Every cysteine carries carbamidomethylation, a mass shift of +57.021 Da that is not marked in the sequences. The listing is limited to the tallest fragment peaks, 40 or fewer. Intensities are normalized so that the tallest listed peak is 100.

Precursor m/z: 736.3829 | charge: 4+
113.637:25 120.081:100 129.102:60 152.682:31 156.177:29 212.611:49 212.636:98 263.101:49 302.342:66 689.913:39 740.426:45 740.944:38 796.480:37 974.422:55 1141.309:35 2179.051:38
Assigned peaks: 120.081 imm F; 129.102 y(1)-H2O; 263.101 b(2); 689.913 y(13)++; 740.426 y(14)++; 974.422 b(9)
Proposed peptides:
1. DFYHATPAAFDVQTTTANGIKFSLKAK	0.60
Measured neutral mass: 2941.502 Da

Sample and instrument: Sample origin: Saccharomyces cerevisiae. The sample: material: isolated mitochondria; extract: digitonin-solubilised protein complexes, blue native gel slice; fraction: gel slice 113. The protease here was trypsin. Instrument for these spectra: Orbitrap Exploris 480.